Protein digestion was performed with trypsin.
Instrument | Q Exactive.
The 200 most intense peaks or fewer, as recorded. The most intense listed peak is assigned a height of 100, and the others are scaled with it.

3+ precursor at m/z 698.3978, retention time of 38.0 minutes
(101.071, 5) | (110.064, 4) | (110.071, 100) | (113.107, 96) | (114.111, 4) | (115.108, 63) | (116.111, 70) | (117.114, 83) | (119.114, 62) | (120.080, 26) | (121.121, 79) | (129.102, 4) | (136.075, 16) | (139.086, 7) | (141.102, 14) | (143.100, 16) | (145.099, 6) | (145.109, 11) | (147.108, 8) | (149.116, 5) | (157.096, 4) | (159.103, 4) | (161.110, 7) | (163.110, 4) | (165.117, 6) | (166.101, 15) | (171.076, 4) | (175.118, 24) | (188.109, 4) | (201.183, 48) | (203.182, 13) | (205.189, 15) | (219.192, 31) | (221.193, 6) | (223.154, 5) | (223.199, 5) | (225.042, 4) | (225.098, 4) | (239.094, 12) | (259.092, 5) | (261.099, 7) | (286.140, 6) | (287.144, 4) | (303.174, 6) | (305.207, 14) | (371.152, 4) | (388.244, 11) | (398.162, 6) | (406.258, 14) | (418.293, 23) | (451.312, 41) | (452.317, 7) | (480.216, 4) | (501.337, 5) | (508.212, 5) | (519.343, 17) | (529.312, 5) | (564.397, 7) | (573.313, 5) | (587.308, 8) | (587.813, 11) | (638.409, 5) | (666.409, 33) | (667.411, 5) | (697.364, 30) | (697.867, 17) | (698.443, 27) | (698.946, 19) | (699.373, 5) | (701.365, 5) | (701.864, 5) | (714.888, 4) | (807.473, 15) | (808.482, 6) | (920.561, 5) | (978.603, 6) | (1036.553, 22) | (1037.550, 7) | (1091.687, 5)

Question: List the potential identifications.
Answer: [iTRAQ8plex]-TLFPGTDHIDQLK[iTRAQ8plex] (prob. 99%)

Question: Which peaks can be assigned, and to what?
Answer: 101.071: immonium Q; 110.071: immonium H; 113.107: reporter; 114.111: reporter; 115.108: reporter; 116.111: reporter; 117.114: reporter; 119.114: reporter; 121.121: reporter; 371.152: int(PGTD); 406.258: b1; 451.312: y1; 452.317: y1 iso1; 501.337: b2-H2O; 508.212: int(PGTDH); 519.343: b2; 529.312: y6^2; 564.397: y2; 587.308: b8^2; 587.813: b8^2 iso1; 638.409: a3; 666.409: b3; 667.411: b3 iso1; 701.365: b10^2; 701.864: b10^2 iso1; 807.473: y4; 808.482: y4 iso1; 920.561: y5; 1036.553: b7; 1037.550: b7 iso1

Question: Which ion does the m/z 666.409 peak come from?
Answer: Assignment for m/z 666.409: b3, i.e. the first 3 residues (TLF), charge 1+.